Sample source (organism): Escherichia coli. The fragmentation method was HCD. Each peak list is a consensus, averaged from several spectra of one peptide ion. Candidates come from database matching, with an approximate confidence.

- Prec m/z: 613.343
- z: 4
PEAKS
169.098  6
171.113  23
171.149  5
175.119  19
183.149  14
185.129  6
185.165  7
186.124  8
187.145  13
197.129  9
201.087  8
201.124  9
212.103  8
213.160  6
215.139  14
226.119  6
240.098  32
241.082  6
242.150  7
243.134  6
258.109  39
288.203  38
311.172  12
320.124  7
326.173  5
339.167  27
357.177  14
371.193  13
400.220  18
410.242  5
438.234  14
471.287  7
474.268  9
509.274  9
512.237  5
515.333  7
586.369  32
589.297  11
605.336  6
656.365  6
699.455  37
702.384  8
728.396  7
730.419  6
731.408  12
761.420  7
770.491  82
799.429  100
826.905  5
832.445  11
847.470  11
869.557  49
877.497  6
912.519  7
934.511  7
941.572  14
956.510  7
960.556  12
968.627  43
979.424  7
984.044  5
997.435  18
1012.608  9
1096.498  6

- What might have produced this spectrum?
  1. LGAEIVDLGKN[Deamidated]ALDKIPLDADLR | very strong, 99%

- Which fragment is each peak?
  175.119 y1 +R
288.203 y2 +L
474.268 y4 +AD
589.297 y5 +D
702.384 y6 +L
799.429 y7 +P
400.220 y7^2
912.519 y8 +I
934.511 y17^2
984.044 y18^2 +V
656.365 y18^3
171.113 b2 +LG
242.150 b3 +A
371.193 b4 +E
761.420 b15-NH3^2
240.098 internal-GAE-H2O
258.109 internal-GAE
326.173 internal-PLD
512.237 internal-PLDAD

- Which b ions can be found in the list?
  b2, b3 and b4.

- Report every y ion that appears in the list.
  y1, y2, y4, y5, y6, y7, y8, y17 and y18.

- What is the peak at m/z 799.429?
  The ion at m/z 799.429 is y7, corresponding to the last 7 residues (PLDADLR), charge 1+.

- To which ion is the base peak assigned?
  m/z 799.429 is labelled y7, which refers to the last 7 residues (PLDADLR), charge 1+.